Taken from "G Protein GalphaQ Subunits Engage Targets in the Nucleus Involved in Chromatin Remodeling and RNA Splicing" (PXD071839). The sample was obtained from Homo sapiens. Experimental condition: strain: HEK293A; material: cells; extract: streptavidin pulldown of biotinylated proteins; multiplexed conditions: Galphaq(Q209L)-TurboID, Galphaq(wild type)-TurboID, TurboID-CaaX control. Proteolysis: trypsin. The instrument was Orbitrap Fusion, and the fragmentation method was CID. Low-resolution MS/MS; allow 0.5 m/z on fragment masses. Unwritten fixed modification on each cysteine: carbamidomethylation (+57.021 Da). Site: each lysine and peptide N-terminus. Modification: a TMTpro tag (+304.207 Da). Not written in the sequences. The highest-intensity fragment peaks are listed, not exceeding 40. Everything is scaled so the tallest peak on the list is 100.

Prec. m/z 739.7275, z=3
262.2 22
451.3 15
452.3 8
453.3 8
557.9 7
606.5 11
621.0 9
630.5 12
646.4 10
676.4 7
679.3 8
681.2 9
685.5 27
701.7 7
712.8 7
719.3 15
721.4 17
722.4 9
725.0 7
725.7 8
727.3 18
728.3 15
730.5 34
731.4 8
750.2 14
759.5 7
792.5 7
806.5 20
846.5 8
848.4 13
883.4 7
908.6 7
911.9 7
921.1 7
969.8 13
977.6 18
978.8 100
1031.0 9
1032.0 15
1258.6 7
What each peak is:
- 978.8: b15++
- 685.5: b10++
- 262.2: y2
- 806.5: b12++
- 977.6: y8
- 719.3: y6
- 750.2: b11++
- 969.8: b15-H2O++
- 848.4: y7
- 630.5: b3
- 606.5: y5
- 621.0: b9++ or y11-H2O++
- 846.5: b5
- 921.1: b14++
- 557.9: y9++
- 676.4: b10-H2O++
- 759.5: b4
- 1258.6: y11
ID: VLLESIGSHEELTQDSR (firm)
Calculated mass: 2216.1609 Da
Bond coverage: 11 of 16
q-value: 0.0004
Observed mass: 2216.161 Da